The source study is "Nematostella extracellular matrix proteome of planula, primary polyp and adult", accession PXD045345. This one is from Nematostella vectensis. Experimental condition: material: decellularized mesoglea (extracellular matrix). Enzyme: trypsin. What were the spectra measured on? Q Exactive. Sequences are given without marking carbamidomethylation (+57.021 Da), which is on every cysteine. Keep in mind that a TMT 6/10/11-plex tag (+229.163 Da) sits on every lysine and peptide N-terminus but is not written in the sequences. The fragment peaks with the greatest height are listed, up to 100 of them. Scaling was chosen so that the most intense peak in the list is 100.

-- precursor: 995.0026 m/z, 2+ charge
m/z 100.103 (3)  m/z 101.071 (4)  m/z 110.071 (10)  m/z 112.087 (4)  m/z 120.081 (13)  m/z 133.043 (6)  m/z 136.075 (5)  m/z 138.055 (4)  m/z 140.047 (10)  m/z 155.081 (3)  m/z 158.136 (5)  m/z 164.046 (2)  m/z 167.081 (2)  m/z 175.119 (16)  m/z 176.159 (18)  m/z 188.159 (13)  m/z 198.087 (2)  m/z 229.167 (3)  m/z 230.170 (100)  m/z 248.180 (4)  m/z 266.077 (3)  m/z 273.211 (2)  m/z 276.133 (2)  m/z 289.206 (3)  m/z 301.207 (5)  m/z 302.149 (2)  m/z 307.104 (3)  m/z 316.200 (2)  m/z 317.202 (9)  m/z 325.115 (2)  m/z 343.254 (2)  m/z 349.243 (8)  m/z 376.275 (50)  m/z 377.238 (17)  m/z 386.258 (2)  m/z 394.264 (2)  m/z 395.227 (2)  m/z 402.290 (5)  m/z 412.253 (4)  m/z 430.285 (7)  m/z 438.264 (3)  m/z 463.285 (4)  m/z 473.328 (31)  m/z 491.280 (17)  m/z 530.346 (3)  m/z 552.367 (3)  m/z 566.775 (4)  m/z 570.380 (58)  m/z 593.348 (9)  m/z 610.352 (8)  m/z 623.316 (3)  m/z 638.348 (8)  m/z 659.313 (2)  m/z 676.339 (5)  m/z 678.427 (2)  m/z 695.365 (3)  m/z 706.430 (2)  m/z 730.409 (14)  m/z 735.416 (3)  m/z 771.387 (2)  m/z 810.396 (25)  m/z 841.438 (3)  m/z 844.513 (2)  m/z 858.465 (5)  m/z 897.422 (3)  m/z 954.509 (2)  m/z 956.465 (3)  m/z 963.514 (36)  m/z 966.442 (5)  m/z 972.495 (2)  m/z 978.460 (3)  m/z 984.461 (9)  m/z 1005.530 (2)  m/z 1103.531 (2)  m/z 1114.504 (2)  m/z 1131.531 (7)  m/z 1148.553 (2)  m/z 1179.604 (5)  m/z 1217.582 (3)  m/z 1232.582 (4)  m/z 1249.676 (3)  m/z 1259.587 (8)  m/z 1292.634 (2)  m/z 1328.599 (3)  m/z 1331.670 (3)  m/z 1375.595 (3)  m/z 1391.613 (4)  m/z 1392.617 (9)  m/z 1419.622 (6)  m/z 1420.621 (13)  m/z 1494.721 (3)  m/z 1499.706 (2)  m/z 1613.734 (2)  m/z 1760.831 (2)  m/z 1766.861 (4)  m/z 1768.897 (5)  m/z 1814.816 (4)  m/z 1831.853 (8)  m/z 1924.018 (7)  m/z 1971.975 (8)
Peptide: FNFGDSSFQCPPK - 99%
Modified residues: only the fixed ones
Molecular formula: C85[13C]8H135N19[15N]2O25S
Precursor mass error: +1.9 ppm
Backbone bonds with an ion: 12 of 12
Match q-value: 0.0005
Protein: ATP-dependent RNA helicase (NEMVEDRAFT_v1g199320, A7RMK9)
Residues: 253-265
Precursor neutral mass: 1987.991 Da
Peak assignments: imm. Q = 101.071, imm. F = 120.081, imm. C(cam) = 133.043, cleaved tag = 230.170, int FQ = 276.133, a1 = 349.243, y1 = 376.275, b1 = 377.238, a2 = 463.285, y2 = 473.328, b2 = 491.280, y3-H2O = 552.367, y3 = 570.380, a3 = 610.352, b3 = 638.348, b4 = 695.365, y4 = 730.409, b5 = 810.396, y5-NH3 = 841.438, y5 = 858.465, b6 = 897.422, a7 = 956.465, b7-H2O = 966.442, b7 = 984.461, y6 = 1005.530, a8 = 1103.531, b8-NH3 = 1114.504, b8 = 1131.531, y8 = 1179.604, b9 = 1259.587, b10 = 1419.622, b12 = 1613.734